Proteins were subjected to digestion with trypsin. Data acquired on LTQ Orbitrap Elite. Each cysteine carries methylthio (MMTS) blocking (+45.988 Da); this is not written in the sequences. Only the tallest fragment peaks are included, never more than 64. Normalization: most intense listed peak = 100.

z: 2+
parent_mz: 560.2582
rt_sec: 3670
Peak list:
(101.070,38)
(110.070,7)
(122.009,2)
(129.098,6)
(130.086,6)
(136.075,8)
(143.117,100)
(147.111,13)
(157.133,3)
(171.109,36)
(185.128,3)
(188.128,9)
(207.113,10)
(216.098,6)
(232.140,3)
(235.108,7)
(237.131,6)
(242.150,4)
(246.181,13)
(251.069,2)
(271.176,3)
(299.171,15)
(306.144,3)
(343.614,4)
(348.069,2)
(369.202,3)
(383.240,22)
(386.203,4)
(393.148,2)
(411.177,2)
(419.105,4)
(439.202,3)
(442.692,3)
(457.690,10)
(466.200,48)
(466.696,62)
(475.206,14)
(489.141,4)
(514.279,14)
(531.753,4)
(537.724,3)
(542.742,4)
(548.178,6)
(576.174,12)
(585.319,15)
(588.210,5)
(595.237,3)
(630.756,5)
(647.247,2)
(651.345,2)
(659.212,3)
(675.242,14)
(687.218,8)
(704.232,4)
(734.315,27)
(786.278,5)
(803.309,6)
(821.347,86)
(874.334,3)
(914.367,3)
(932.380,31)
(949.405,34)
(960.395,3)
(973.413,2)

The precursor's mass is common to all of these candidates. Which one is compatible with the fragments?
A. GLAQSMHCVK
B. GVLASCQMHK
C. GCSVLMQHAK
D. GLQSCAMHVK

D, sequence GLQSCAMHVK. The number of matched b and y ions is 8 for A, 3 for B, 3 for C and 15 for D.

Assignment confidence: 99%
Annotation:
mz,ion
101.070,imm(Q)
110.070,imm(H)
130.086,y1-17
143.117,a2
147.111,y1
216.098,internal QS
242.150,internal LQ
246.181,y2
271.176,a3
299.171,b3
383.240,y3
386.203,b4
411.177,y7^2+
466.200,y8-18^2+
466.696,y8-17^2+
475.206,y8^2+
489.141,internal CAMH
514.279,y4
531.753,y9^2+
585.319,y5
734.315,y6
821.347,y7
874.334,b8
932.380,y8-17
949.405,y8
973.413,b9